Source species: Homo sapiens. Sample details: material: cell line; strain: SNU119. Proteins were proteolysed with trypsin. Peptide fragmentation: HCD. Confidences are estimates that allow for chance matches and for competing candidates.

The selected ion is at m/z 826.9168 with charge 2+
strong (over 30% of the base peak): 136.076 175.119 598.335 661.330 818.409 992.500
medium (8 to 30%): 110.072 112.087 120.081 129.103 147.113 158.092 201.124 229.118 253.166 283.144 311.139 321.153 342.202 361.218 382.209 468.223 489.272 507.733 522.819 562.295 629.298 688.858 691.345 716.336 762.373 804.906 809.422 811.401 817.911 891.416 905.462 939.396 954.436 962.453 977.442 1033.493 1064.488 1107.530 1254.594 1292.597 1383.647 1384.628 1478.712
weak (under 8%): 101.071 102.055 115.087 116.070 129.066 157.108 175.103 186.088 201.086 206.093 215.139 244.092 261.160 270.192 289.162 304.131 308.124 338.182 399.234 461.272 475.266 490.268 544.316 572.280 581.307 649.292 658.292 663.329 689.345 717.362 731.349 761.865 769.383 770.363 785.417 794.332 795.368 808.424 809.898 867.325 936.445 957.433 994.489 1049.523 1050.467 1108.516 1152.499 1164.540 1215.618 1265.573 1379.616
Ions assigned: 175.119 (y1 +R); 361.218 (y3 +SV); 490.268 (y4 +E); 905.462 (y8); 992.500 (y9 +S); 1107.530 (y10 +D); 1254.594 (y11 +F); 1383.647 (y12 +E); 770.363 (y13++ +R); 270.192 (b2 +IR); 399.234 (b3 +E); 661.330 (b5 +FD); 936.445 (b8 +SST); 1049.523 (b9 +L); 1292.597 (b11 +NE); 1478.712 (b13 +SV); 157.108 (y1-H2O); 158.092 (y1-NH3); 761.865 (y13-NH3++); 253.166 (b2-NH3); 382.209 (b3-NH3); 817.911 (p-H2O++); 818.409 (p-NH3++); 102.055 (Imm-E); 112.087 (Imm-R-NH3); 120.081 (Imm-F)
What it could be:
  IREFDSSTLNESVR, very strong, 99%
Formula: C69H113N21O26
Calculated mass: 1651.8166 Da
Mass error: +1.5 ppm
Share of listed intensity explained: 40%
Neutral mass: 1651.819 Da
Order not fixed by the main ion series: S7-T8, S12-V13